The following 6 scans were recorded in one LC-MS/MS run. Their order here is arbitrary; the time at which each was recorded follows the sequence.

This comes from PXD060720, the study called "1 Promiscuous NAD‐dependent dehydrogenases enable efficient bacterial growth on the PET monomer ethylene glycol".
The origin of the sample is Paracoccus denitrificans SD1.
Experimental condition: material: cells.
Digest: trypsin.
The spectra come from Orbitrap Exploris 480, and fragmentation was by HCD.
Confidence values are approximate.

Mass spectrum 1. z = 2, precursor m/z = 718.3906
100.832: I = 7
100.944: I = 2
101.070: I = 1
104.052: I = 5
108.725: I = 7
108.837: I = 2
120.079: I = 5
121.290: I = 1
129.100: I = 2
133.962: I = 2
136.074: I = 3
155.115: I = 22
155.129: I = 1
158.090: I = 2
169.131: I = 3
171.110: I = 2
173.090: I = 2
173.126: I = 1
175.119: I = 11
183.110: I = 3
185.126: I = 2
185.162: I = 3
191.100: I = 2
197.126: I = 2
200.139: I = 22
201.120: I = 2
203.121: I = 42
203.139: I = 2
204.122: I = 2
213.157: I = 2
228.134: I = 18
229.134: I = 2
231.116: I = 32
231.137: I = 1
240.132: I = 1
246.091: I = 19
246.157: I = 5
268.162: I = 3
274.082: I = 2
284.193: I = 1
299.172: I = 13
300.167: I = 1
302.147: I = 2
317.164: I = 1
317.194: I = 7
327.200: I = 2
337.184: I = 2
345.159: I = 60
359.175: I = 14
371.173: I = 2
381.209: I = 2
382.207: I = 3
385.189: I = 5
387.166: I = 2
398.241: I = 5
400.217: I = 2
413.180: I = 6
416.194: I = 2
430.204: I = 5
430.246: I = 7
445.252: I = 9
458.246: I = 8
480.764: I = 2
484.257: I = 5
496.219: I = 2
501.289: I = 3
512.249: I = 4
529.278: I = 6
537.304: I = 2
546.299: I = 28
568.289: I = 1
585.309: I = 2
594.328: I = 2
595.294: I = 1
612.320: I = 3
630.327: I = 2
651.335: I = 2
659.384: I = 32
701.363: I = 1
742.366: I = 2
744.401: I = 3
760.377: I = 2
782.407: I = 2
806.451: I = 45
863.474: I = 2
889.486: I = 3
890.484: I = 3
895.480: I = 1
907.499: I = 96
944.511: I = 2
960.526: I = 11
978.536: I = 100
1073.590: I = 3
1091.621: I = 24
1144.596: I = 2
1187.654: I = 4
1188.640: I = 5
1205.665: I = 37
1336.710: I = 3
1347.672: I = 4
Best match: VMNLATFLTQAAR (very high)
What each peak is:
175.12: y1
246.16: y2
317.19: y3
445.25: y4
546.30: y5
659.38: y6
806.45: y7
907.50: y8
978.54: y9
1091.62: y10
1205.67: y11
1336.71: y12
231.12: b2
345.16: b3
458.25: b4
529.28: b5
630.33: b6
890.48: b8
158.09: y1-NH3
300.17: y3-NH3
889.49: y8-H2O
960.53: y9-H2O
480.76: y9-H2O++
537.30: y10-H2O++
1187.65: y11-H2O
1188.64: y11-NH3
594.33: y11-H2O++
512.25: b5-NH3
612.32: b6-H2O
760.38: b7-NH3
203.12: a2
317.16: a3
430.25: a4
200.14: int(NL-CO)
228.13: int(NL)
246.09: int(MN)
299.17: int(NLA)
359.18: int(MNL)
400.22: int(NLAT)
101.07: Q immonium
104.05: M immonium
120.08: F immonium
204.12: a2 isotope
tR = 97.4 min

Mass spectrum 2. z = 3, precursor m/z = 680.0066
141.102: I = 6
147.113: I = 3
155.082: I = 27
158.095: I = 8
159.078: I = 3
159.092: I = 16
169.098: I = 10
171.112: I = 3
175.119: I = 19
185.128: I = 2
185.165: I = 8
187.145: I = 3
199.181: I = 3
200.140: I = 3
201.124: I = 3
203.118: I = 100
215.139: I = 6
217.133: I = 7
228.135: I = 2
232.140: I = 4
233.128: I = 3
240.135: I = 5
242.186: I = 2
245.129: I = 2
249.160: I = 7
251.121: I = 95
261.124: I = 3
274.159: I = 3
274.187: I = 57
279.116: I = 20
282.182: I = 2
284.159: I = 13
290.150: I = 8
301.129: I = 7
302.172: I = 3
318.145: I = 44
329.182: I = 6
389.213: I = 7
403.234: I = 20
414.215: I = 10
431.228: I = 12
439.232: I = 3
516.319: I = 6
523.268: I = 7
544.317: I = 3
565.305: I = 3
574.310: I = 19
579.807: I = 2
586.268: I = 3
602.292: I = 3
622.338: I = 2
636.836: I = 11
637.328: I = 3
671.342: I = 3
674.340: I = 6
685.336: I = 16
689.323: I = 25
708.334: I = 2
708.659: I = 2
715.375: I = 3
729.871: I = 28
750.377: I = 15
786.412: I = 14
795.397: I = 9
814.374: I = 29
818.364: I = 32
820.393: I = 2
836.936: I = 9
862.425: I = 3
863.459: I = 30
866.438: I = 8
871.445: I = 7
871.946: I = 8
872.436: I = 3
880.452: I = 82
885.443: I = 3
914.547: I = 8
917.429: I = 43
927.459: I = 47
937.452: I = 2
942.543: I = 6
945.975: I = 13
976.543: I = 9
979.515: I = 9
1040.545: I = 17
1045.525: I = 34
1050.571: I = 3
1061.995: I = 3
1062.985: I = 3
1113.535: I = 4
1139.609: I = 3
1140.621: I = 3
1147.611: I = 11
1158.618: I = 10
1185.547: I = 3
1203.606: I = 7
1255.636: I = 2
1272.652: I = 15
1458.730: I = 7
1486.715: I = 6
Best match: FMSTLWNLKVEGQDDVR (very high)
What each peak is:
175.12: y1
274.19: y2
389.21: y3
689.32: y6
818.36: y7
917.43: y8
1045.53: y9
523.27: y9++
1158.62: y10
579.81: y10++
1272.65: y11
636.84: y11++
1458.73: y12
729.87: y12++
786.41: y13++
836.94: y14++
880.45: y15++
945.98: y16++
279.12: b2
1255.64: y11-NH3
871.45: y15-H2O++
871.95: y15-NH3++
937.45: y16-NH3++
251.12: a2
187.15: int(TL-CO)
200.14: int(NL-CO)
215.14: int(TL)
228.14: int(NL)
242.19: int(LK)
284.16: int(STL-H2O)
301.13: int(WN)
302.17: int(STL)
414.22: int(LWN)
159.09: W immonium
Likely co-fragmented peptide: IVPALATLAYDGR (2+, m/z 680.38): y2 232.14, y7 795.40, y8 866.44, y9 979.52, y11 1147.61
tR = 73.9 min

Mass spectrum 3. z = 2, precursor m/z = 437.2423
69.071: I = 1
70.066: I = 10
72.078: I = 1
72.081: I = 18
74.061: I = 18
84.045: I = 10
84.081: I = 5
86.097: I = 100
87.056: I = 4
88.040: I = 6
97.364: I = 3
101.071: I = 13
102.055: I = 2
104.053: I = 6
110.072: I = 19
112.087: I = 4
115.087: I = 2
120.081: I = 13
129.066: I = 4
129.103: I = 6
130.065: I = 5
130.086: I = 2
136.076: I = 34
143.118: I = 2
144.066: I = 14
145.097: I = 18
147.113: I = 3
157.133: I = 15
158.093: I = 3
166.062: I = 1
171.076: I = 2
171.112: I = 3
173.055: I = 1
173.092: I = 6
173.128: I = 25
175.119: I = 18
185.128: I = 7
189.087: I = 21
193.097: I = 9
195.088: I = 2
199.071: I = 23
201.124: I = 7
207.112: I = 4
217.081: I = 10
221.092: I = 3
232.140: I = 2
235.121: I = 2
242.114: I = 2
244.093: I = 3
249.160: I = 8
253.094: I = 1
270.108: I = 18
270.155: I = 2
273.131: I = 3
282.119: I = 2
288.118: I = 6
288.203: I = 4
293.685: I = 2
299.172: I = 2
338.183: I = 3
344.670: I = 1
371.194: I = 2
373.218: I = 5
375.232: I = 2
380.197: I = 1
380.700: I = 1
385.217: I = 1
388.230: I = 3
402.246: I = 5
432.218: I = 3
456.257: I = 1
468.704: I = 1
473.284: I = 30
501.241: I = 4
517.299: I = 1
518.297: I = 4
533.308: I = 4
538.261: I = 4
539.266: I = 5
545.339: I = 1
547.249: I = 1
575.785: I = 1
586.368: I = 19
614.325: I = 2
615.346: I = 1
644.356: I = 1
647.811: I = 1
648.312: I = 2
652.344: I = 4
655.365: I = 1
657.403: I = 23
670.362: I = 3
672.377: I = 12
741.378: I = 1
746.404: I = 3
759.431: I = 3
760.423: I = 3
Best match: DTAIANLR (very high)
What each peak is:
175.12: y1
288.20: y2
402.25: y3
473.28: y4
586.37: y5
293.69: y5++
657.40: y6
217.08: b2
288.12: b3
158.09: y1-NH3
385.22: y3-NH3
456.26: y4-NH3
199.07: b2-H2O
270.11: b3-H2O
88.04: a1
189.09: a2
145.10: int(TA-CO)
157.13: int(AI-CO)
173.09: int(TA)
185.13: int(AI)
299.17: int(IAN)
74.06: T immonium
86.10: L/I immonium
87.06: N immonium
112.09: R-NH3 immonium
tR = 28.9 min

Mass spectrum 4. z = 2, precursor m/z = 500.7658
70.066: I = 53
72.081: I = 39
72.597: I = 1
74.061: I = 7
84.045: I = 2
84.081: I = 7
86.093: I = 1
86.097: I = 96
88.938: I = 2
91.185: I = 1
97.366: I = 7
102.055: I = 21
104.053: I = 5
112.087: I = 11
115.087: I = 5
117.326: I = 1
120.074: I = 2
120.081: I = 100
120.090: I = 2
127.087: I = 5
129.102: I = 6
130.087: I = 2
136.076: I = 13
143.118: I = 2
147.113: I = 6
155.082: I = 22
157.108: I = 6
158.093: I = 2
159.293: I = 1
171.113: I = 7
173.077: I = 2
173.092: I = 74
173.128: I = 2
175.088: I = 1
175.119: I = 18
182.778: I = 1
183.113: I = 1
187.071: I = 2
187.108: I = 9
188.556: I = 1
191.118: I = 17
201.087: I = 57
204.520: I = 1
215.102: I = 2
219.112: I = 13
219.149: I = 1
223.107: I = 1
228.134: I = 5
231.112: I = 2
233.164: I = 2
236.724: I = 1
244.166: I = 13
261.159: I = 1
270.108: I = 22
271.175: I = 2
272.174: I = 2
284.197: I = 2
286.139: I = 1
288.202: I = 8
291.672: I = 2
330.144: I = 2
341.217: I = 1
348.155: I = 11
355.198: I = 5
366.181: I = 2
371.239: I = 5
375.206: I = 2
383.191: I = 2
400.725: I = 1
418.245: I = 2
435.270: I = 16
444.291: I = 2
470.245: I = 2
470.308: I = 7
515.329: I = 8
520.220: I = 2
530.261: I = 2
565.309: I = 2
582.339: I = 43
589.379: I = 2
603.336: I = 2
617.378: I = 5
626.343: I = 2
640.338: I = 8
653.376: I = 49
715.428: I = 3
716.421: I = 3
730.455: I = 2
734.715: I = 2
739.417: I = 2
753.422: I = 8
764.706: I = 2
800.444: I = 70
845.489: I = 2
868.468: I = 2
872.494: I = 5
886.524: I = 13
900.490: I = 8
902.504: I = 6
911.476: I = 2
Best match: AEFAFFLR (very high)
What each peak is:
175.12: y1
288.20: y2
435.27: y3
582.34: y4
291.67: y4++
653.38: y5
800.44: y6
400.73: y6++
201.09: b2
348.16: b3
157.11: y1-H2O
158.09: y1-NH3
271.18: y2-NH3
418.25: y3-NH3
565.31: y4-NH3
911.48: y7-H2O
330.14: b3-H2O
173.09: a2
191.12: int(FA-CO)
219.11: int(FA)
233.16: int(FL-CO)
261.16: int(FL)
366.18: int(FAF)
84.05: E-H2O immonium
86.10: L/I immonium
102.06: E immonium
112.09: R-NH3 immonium
120.08: F immonium
tR = 84.4 min

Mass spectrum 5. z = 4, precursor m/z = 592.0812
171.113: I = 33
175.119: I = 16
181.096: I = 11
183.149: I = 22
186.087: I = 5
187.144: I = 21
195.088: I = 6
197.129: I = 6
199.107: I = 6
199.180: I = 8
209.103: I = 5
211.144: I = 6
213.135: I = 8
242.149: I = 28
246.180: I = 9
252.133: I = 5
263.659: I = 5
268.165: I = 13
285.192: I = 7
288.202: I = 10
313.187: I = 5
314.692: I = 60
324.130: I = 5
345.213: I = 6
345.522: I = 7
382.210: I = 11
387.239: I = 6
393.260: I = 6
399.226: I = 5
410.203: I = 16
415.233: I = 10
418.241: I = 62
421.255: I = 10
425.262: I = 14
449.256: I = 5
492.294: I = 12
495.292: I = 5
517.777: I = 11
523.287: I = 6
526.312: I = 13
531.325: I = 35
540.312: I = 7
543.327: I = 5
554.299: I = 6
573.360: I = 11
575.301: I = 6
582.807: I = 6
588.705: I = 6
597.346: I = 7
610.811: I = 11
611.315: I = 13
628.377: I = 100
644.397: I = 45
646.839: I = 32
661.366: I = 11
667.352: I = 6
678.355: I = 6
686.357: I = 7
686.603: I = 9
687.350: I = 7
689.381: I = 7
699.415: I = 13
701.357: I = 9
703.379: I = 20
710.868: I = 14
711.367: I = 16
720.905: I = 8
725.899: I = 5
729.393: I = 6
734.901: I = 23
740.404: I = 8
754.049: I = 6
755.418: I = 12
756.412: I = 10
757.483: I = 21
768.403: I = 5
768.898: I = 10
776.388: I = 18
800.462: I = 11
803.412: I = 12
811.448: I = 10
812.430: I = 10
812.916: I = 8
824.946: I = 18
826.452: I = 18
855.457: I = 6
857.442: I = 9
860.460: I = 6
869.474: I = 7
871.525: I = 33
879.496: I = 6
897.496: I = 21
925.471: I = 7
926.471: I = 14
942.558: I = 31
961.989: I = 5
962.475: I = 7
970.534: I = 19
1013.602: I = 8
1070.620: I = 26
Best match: ILGHATFADKPGLFPTAPIGSVR (very high)
What each peak is:
175.12: y1
418.24: y4
531.33: y5
628.38: y6
314.69: y6++
699.42: y7
800.46: y8
449.26: y9++
421.26: b4
492.29: b5
740.40: b7
811.45: b8
926.47: b9
661.37: b13++
734.90: b14++
869.47: b17++
879.50: y9-H2O
725.90: b14-H2O++
824.95: b16-H2O++
860.46: b17-H2O++
199.18: a2
393.26: a4
268.17: int(PGL)
415.23: int(PGLF)
tR = 73.1 min

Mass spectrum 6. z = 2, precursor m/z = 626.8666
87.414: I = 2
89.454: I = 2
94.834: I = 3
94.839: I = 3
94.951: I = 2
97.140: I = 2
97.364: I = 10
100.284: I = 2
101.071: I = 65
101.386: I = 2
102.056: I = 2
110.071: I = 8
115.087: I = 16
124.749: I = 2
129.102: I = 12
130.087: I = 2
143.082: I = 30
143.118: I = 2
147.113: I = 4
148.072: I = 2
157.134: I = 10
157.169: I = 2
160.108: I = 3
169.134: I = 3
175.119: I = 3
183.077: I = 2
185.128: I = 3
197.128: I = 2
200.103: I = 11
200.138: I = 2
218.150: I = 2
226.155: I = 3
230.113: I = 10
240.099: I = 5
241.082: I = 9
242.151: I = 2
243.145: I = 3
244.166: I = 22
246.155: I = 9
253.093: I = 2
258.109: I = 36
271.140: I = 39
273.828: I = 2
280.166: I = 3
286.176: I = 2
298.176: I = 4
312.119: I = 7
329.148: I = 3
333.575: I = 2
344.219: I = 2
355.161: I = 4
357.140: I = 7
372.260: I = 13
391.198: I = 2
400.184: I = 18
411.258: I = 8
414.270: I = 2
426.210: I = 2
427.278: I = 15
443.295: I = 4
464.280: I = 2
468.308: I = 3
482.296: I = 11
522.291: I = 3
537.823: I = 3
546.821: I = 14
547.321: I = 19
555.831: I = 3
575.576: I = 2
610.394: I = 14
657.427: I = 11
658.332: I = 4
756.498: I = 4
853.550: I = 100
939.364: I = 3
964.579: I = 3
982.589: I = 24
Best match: AAQEPVTLAKPK (very high)
What each peak is:
147.11: y1
244.17: y2
372.26: y3
443.30: y4
657.43: y6
756.50: y7
853.55: y8
427.28: y8++
982.59: y9
555.83: y10++
143.08: b2
271.14: b3
400.18: b4
129.10: y1-H2O
130.09: y1-NH3
226.16: y2-H2O
964.58: y9-H2O
546.82: y10-H2O++
547.32: y10-NH3++
115.09: a2
243.15: a3
157.13: int(LA-CO)
169.13: int(PV-CO)
185.13: int(LA)
197.13: int(PV)
200.10: int(AQ)
200.14: int(AK)
230.11: int(QE-CO)
240.10: int(QE-H2O)
258.11: int(QE)
280.17: int(PVT-H2O)
286.18: int(TLA)
298.18: int(PVT)
329.15: int(AQE)
355.16: int(QEP)
411.26: int(PVTL)
414.27: int(TLAK)
482.30: int(PVTLA)
610.39: int(PVTLAK)
101.07: Q immonium
102.06: E immonium
tR = 21.4 min